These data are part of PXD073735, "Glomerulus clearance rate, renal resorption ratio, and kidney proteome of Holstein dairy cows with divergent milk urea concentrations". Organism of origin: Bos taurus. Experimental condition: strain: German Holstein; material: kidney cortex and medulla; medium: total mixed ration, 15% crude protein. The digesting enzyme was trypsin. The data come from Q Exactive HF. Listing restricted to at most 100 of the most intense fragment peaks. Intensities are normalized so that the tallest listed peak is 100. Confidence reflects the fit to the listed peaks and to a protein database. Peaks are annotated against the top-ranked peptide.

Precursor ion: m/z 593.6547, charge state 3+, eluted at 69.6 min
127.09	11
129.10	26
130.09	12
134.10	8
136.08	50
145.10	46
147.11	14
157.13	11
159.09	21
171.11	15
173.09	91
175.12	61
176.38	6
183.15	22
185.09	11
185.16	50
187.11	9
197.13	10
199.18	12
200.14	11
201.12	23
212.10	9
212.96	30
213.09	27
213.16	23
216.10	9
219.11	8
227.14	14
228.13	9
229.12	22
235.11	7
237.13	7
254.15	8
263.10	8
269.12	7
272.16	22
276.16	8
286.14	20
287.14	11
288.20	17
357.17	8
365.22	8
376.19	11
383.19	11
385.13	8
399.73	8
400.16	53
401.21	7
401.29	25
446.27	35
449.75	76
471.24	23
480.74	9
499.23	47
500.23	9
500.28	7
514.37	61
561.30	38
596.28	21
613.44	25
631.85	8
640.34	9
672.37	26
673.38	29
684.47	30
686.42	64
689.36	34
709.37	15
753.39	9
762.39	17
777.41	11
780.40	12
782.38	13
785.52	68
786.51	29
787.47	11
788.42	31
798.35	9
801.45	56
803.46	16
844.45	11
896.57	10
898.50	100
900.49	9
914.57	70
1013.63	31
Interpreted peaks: y1 at 175.12, y2 at 288.20, y3 at 401.29, y4 at 514.37, y6 at 686.42, y7 at 801.45, y8 at 898.50, y8 2+ at 449.75, y9 2+ at 500.28, b2 at 263.10, b3 at 400.16, b4 at 499.23, b5 at 596.28, b6 at 709.37, b7 at 780.40, b7-H2O at 762.39, a2 at 235.11, a4 at 471.24, GDI internal at 286.14
Peptide: FDHVPLATPN(+0.98)GDILIR
Probability correct: 99%
Modified residues: deamidation on N10 | Calculated monoisotopic mass: 1777.9363 Da | Explained intensity: 34% | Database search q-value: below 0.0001 | Source protein: ATP binding cassette subfamily D member 3 (ABCD3, A0A3Q1LG95) | Species: Bos taurus